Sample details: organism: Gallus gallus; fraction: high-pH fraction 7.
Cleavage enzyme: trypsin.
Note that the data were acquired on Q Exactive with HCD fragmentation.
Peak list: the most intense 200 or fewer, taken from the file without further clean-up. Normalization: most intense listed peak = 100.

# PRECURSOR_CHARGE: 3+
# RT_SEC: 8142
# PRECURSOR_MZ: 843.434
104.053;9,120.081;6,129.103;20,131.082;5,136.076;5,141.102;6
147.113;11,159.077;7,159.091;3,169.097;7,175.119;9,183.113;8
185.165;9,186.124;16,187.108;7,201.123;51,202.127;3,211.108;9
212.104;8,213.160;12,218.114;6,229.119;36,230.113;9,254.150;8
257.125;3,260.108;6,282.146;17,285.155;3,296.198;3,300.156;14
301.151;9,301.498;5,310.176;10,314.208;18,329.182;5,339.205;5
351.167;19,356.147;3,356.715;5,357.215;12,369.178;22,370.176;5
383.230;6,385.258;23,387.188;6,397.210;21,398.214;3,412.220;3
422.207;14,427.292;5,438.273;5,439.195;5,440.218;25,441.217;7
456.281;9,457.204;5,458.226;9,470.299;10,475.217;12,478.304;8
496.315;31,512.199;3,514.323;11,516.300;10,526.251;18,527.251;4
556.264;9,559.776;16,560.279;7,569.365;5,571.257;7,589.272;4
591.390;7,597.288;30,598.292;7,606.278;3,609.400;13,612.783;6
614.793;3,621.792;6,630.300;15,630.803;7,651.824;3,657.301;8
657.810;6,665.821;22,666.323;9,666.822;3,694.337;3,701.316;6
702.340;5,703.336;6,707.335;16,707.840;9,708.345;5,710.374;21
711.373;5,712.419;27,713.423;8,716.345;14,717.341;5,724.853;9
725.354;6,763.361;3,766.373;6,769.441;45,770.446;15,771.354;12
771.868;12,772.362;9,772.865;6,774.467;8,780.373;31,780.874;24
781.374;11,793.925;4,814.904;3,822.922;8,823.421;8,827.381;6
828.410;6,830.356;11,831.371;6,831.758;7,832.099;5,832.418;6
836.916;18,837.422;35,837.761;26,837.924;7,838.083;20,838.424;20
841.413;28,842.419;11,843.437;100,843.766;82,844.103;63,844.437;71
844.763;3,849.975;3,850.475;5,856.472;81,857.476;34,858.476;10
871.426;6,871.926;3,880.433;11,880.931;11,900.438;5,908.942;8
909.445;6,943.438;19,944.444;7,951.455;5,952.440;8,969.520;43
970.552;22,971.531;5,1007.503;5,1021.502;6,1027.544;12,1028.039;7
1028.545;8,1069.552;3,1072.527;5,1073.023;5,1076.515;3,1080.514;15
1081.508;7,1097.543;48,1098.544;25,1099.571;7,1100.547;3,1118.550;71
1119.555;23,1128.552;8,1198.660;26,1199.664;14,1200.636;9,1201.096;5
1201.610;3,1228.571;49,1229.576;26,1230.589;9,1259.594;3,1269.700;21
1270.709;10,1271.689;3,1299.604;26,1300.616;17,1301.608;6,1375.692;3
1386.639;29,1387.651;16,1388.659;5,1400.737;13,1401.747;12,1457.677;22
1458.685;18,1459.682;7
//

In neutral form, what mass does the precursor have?
Using (m/z − 1.00728) × 3, the mass is 2527.280 Da.

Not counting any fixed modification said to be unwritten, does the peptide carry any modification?
Yes. Mods: carbamidomethylation on K10.

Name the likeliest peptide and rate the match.
KGDSSPEELK(cam)MATQLSGPVMPIR (90%)

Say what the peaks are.
* 104.053 = imm(M)
* 169.097 = b2-NH3
* 175.119 = y1
* 186.124 = b2
* 254.150 = internal GPV
* 301.151 = b3
* 329.182 = internal QLS
* 356.147 = internal PEE
* 356.715 = y6^2
* 370.176 = b4-H2O
* 385.258 = y3
* 457.204 = b5-H2O
* 475.217 = b5
* 516.300 = y4
* 556.264 = b10-NH3^2
* 621.792 = b11-NH3^2
* 630.300 = b11^2
* 630.803 = b11^2+i
* 657.301 = b12-NH3^2
* 665.821 = b12^2
* 666.323 = b12^2+i
* 666.822 = b12^2+2i
* 701.316 = b7
* 707.335 = b13-H2O^2
* 707.840 = b13-H2O^2+i
* 708.345 = b13-H2O^2+2i
* 712.419 = y6
* 713.423 = y6+i
* 716.345 = b13^2
* 769.441 = y7
* 770.446 = y7+i
* 780.373 = b14^2
* 780.874 = b14^2+i
* 781.374 = b14^2+2i
* 828.410 = b15-NH3^2
* 830.356 = b8
* 836.916 = b15^2
* 837.422 = b15^2+i
* 837.924 = b15^2+2i
* 843.437 = prec^3
* 843.766 = prec^3+i
* 844.103 = prec^3+2i
* 844.437 = prec^3+3i
* 849.975 = y15^2
* 850.475 = y15^2+i
* 856.472 = y8
* 857.476 = y8+i
* 858.476 = y8+2i
* 871.426 = b16-H2O^2
* 871.926 = b16-H2O^2+i
* 880.433 = b16^2
* 880.931 = b16^2+i
* 908.942 = b17^2
* 909.445 = b17^2+i
* 943.438 = b9
* 944.444 = b9+i
* 1027.544 = y18^2
* 1028.039 = y18^2+i
* 1028.545 = y18^2+2i
* 1072.527 = b20^2
* 1073.023 = b20^2+i
* 1128.552 = b10
* 1198.660 = y11
* 1199.664 = y11+i
* 1259.594 = b11
* 1269.700 = y12
* 1270.709 = y12+i
* 1400.737 = y13
* 1401.747 = y13+i

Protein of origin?
Large ribosomal subunit protein eL13 (RPL13, P41125, Gallus gallus), residues 136 to 158.